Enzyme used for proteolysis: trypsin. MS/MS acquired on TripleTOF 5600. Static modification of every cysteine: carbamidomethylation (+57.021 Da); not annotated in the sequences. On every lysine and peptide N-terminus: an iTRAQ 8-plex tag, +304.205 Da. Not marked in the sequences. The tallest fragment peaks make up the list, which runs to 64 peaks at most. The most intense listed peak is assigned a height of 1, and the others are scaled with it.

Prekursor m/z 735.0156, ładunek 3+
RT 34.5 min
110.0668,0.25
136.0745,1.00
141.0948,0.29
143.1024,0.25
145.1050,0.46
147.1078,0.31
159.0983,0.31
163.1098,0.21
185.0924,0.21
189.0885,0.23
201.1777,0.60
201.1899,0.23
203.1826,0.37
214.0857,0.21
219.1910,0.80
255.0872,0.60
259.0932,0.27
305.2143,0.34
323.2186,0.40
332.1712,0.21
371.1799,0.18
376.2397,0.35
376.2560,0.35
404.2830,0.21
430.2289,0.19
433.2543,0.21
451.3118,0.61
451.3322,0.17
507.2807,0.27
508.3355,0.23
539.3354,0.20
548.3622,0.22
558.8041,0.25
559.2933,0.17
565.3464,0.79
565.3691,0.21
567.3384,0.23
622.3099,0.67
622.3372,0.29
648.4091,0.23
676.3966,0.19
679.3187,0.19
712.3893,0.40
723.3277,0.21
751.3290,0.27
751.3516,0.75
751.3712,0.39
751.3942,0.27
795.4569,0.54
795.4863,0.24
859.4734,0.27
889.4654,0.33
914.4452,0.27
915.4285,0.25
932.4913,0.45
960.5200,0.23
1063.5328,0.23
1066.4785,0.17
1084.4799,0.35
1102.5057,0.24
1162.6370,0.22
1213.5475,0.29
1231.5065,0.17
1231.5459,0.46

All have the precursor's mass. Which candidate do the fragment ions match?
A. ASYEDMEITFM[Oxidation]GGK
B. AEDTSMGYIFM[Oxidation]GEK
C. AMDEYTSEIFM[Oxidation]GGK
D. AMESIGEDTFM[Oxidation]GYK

Choice C (AMDEYTSEIFM[Oxidation]GGK). Match counts for b and y ions: 9 for A, 3 for B, 13 for C and 4 for D.

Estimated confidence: 0.99
Marked peaks: [(451.3118, "y(1) +K"), (508.3355, "y(2) +G"), (565.3691, "y(3) +G"), (712.3893, "y(4) +M[Oxidation]"), (859.4734, "y(5) +F"), (430.2289, "y(5)²⁺"), (376.2560, "b(1) +A"), (507.2807, "b(2) +M"), (622.3099, "b(3) +D"), (751.3516, "b(4) +E"), (914.4452, "b(5) +Y"), (1102.5057, "b(7) +TS"), (1231.5459, "b(8) +E"), (795.4569, "y(5)-CH4SO"), (1084.4799, "b(7)-H2O"), (1213.5475, "b(8)-H2O"), (136.0745, "immonium Y"), (305.2143, "intact tag")]